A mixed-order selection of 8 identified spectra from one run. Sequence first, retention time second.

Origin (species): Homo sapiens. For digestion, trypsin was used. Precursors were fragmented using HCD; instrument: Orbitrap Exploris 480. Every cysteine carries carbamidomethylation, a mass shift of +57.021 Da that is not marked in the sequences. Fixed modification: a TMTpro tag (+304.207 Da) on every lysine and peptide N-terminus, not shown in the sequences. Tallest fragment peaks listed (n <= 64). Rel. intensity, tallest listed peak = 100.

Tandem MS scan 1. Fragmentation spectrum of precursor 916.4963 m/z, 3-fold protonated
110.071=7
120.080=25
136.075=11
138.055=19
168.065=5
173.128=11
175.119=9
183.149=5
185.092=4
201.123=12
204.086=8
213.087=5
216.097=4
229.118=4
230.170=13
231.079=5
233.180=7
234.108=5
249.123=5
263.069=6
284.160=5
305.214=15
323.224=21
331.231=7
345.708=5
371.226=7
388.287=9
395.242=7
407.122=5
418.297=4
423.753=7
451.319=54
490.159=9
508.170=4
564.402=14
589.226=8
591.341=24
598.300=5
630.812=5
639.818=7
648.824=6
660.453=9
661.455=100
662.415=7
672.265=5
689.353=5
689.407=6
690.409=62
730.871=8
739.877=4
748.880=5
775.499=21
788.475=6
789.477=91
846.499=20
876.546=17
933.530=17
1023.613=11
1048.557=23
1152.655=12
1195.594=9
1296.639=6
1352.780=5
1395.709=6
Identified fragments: 451.319 -> y1 +K; 564.402 -> y2 +L; 661.455 -> y3 +P; 331.231 -> y3 2+; 775.499 -> y4 +N; 876.546 -> y5 +T; 1023.613 -> y6 +F; 1152.655 -> y7 +E; 1352.780 -> y9 +TV; 591.341 -> b3 +GTQ; 690.409 -> b4 +V; 789.477 -> b5 +V; 846.499 -> b6 +G; 933.530 -> b7 +S; 1048.557 -> b8 +D; 1195.594 -> b9 +M[Oxidation]; 1296.639 -> b10 +T; 1395.709 -> b11 +V; 662.415 -> a4; 173.128 -> int(TV-CO); 201.123 -> int(TV); 216.097 -> int(TN); 229.118 -> int(VE); 249.123 -> int(FT); 263.069 -> int(DM[Oxidation]); 407.122 -> int(GSDM[Oxidation]); 120.080 -> imm(F); 305.214 -> cleaved tag
Candidates, best first:
- GTQVVGSDM[Oxidation]TVTVEFTNPLK (prob. 99%)
RT: 92.3 min

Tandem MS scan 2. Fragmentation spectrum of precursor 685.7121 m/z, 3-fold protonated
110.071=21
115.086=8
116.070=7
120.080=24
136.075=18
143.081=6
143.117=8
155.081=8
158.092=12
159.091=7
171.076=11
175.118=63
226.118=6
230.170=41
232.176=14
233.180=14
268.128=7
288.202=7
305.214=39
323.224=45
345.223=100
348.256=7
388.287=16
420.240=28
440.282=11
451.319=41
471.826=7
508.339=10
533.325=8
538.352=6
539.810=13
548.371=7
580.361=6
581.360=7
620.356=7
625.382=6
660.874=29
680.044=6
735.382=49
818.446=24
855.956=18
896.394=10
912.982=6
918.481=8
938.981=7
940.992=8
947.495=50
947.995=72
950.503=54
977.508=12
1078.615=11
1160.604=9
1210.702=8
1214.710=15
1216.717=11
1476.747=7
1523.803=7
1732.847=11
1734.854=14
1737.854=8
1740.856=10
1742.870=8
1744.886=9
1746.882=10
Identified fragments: 175.118 -> y1 +R; 288.202 -> y2 +I; 345.223 -> y3 +G; 1078.615 -> y7; 539.810 -> y7 2+; 660.874 -> y9 2+ +IE; 818.446 -> y12 2+ +ISD; 420.240 -> b1 +D; 533.325 -> b2 +I; 620.356 -> b3 +S; 735.382 -> b4 +D; 977.508 -> b6 +IE; 855.956 -> b10 2+; 158.092 -> y1-NH3; 305.214 -> cleaved tag
Candidates, best first:
- DISDIEGEKDGIR (prob. 99%)
RT: 64.4 min

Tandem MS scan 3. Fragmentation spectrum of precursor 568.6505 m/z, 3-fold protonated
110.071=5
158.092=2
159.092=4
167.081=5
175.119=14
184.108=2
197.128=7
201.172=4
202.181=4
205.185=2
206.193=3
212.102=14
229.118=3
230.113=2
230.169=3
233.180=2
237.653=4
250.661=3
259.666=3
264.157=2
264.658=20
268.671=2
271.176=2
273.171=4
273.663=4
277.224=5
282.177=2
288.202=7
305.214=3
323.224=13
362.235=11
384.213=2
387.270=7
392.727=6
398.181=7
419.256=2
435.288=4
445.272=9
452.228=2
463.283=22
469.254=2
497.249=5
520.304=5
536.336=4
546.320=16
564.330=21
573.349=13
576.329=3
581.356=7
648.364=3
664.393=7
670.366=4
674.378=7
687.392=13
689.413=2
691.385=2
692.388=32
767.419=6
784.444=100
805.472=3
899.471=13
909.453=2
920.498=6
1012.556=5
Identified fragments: 175.119 -> y1 +R; 288.202 -> y2 +I; 387.270 -> y3 +V; 573.349 -> y4 +W; 687.392 -> y5 +N; 784.444 -> y6 +P; 392.727 -> y6 2+; 899.471 -> y7 +D; 1012.556 -> y8 +I; 362.235 -> b1 +G; 463.283 -> b2 +T; 564.330 -> b3 +T; 692.388 -> b4 +Q; 805.472 -> b5 +I; 920.498 -> b6 +D; 158.092 -> y1-NH3; 271.176 -> y2-NH3; 670.366 -> y5-NH3; 767.419 -> y6-NH3; 384.213 -> y6-NH3 2+; 445.272 -> b2-H2O; 546.320 -> b3-H2O; 674.378 -> b4-H2O; 435.288 -> a2; 536.336 -> a3; 664.393 -> a4; 184.108 -> int(PN-CO); 212.102 -> int(PN); 229.118 -> int(ID); 230.113 -> int(TQ); 398.181 -> int(PNW); 497.249 -> int(PNWV); 159.092 -> imm(W); 305.214 -> cleaved tag
Candidates, best first:
- GTTQIDPNWVIR (prob. 99%)
RT: 81.0 min

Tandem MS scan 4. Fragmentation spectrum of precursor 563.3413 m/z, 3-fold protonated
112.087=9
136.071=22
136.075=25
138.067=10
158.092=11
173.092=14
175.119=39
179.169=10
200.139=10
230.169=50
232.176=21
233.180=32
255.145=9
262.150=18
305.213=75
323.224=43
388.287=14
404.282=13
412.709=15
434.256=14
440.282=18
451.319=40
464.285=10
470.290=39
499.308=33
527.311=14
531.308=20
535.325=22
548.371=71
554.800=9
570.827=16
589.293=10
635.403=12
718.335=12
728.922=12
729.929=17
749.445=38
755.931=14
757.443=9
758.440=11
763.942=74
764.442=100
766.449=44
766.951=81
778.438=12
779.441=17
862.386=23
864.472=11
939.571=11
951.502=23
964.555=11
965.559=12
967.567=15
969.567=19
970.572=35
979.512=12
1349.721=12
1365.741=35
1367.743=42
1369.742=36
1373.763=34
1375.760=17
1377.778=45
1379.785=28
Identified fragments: 451.319 -> y1 +K; 548.371 -> y2 +P; 635.403 -> y3 +S; 749.445 -> y4 +N; 864.472 -> y5 +D; 951.502 -> y6 +S; 939.571 -> b3 +KSD; 470.290 -> b3 2+; 527.311 -> b4 2+ +N; 570.827 -> b5 2+ +S; 305.213 -> cleaved tag
Candidates, best first:
- KSDNSPK (prob. 99%)
RT: 29.6 min

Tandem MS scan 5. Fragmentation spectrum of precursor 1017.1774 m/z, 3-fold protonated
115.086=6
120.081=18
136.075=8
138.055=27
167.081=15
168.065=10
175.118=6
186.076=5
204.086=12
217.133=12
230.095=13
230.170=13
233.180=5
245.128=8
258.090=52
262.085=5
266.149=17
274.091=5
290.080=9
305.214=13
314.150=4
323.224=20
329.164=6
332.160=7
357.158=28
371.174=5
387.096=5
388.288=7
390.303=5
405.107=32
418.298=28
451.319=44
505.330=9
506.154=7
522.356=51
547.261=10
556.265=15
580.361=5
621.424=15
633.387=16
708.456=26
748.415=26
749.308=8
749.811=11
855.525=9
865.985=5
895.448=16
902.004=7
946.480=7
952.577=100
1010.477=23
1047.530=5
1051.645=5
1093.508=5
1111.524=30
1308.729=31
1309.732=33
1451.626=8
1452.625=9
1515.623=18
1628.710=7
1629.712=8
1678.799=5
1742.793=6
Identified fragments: 451.319 -> y1 +K; 522.356 -> y2 +A; 621.424 -> y3 +V; 708.456 -> y4 +S; 855.525 -> y5 +F; 952.577 -> y6 +P; 1051.645 -> y7 +V; 1308.729 -> y9 +PC; 418.298 -> b1 +L; 505.330 -> b2 +S; 633.387 -> b3 +Q; 748.415 -> b4 +D; 895.448 -> b5 +M[Oxidation]; 1010.477 -> b6 +D; 1111.524 -> b7 +T; 1515.623 -> b10 +CED; 1628.710 -> b11 +I; 946.480 -> b6-CH4SO; 1047.530 -> b7-CH4SO; 1093.508 -> b7-H2O; 1451.626 -> b10-CH4SO; 390.303 -> a1; 217.133 -> int(PF-CO); 230.095 -> int(PC-CO); 245.128 -> int(PF); 258.090 -> int(PC); 262.085 -> int(TC); 290.080 -> int(CE); 314.150 -> int(PFS-H2O); 332.160 -> int(PFS); 357.158 -> int(PCV); 371.174 -> int(LPC); 387.096 -> int(CED-H2O); 405.107 -> int(CED); 506.154 -> int(QDM[Oxidation]D); 120.081 -> imm(F); 305.214 -> cleaved tag; 1309.732 -> y9 isotope; 1452.625 -> b10-CH4SO isotope; 1629.712 -> b11 isotope
Candidates, best first:
- LSQDM[Oxidation]DTCEDILPCVPFSVAK (prob. 99%)
RT: 100.8 min

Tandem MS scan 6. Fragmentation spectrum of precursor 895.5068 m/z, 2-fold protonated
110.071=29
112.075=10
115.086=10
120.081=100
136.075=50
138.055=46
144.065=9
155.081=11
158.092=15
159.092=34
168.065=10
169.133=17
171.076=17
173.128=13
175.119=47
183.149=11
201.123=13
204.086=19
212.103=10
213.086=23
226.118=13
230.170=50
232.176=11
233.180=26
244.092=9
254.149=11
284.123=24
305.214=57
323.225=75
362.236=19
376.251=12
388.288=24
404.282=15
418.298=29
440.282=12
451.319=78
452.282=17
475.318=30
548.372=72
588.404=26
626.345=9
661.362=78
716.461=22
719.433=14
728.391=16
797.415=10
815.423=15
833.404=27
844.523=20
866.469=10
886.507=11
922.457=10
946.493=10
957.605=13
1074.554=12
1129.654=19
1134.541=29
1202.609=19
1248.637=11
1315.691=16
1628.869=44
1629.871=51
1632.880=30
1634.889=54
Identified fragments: 175.119 -> y1 +R; 661.362 -> y6; 833.404 -> y8 +GD; 946.493 -> y9 +I; 1074.554 -> y10 +Q; 1202.609 -> y11 +Q; 1315.691 -> y12 +L; 362.236 -> b1 +G; 475.318 -> b2 +L; 588.404 -> b3 +L; 716.461 -> b4 +Q; 844.523 -> b5 +Q; 957.605 -> b6 +I; 1129.654 -> b8 +GD; 158.092 -> y1-NH3; 886.507 -> prec-H2O 2+; 244.092 -> int(GDA); 305.214 -> cleaved tag
Candidates, best first:
- GLLQQIGDALSSQR (prob. 99%)
RT: 97.9 min

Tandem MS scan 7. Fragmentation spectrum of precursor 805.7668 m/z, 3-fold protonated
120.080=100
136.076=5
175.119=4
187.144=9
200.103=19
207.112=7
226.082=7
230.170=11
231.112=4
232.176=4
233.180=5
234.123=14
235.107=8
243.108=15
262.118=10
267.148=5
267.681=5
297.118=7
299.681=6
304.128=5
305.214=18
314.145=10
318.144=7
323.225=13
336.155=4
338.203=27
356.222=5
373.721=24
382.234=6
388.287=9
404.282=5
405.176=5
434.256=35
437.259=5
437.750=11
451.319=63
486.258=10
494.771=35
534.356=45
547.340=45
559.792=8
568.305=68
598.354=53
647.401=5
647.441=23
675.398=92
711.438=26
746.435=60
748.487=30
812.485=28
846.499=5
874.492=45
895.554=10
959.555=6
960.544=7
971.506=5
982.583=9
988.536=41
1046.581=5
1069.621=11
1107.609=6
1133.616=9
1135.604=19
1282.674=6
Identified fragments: 451.319 -> y1 +K; 598.354 -> y2 +M[Oxidation]; 299.681 -> y2 2+; 711.438 -> y3 +L; 356.222 -> y3 2+; 812.485 -> y4 +T; 959.555 -> y5 +F; 1046.581 -> y6 +S; 1133.616 -> y7 +S; 434.256 -> b1 +E; 547.340 -> b2 +I; 675.398 -> b3 +Q; 746.435 -> b4 +A; 874.492 -> b5 +Q; 988.536 -> b6 +N; 1135.604 -> b7 +F; 1282.674 -> b8 +F; 534.356 -> y2-CH4SO; 267.681 -> y2-CH4SO 2+; 647.441 -> y3-CH4SO; 748.487 -> y4-CH4SO; 895.554 -> y5-CH4SO; 982.583 -> y6-CH4SO; 1069.621 -> y7-CH4SO; 971.506 -> b6-NH3; 647.401 -> a3; 846.499 -> a5; 960.544 -> a6; 1107.609 -> a7; 200.103 -> int(QA); 207.112 -> int(FS-CO); 234.123 -> int(NF-CO); 235.107 -> int(FS); 243.108 -> int(QN); 262.118 -> int(NF); 314.145 -> int(AQN); 318.144 -> int(SFT-H2O); 336.155 -> int(SFT); 120.080 -> imm(F); 305.214 -> cleaved tag
Candidates, best first:
- EIQAQNFFSSFTLM[Oxidation]K (prob. 99%)
RT: 101.2 min

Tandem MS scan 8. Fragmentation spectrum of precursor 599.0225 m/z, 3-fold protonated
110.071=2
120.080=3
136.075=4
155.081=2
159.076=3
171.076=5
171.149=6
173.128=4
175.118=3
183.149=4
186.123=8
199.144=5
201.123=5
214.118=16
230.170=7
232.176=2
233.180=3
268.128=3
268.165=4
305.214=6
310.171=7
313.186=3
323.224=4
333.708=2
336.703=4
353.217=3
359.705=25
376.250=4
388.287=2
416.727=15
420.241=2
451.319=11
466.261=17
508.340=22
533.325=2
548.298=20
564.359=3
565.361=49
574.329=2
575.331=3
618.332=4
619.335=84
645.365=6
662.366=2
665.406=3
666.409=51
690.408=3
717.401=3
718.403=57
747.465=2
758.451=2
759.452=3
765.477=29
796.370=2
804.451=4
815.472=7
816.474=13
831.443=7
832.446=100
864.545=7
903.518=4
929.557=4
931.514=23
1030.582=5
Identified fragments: 451.319 -> y1 +K; 508.340 -> y2 +G; 565.361 -> y3 +G; 666.409 -> y4 +T; 333.708 -> y4 2+; 765.477 -> y5 +V; 864.545 -> y6 +V; 376.250 -> b1 +A; 548.298 -> b3 +GD; 619.335 -> b4 +A; 718.403 -> b5 +V; 832.446 -> b6 +N; 931.514 -> b7 +V; 1030.582 -> b8 +V; 747.465 -> y5-H2O; 690.408 -> a5; 804.451 -> a6; 903.518 -> a7; 159.076 -> int(TG); 171.149 -> int(VV-CO); 173.128 -> int(VT-CO); 186.123 -> int(VN-CO); 199.144 -> int(VV); 201.123 -> int(VT); 214.118 -> int(VN); 313.186 -> int(VNV); 305.214 -> cleaved tag
Candidates, best first:
- AGDAVNVVVTGGK (prob. 99%)
RT: 71.2 min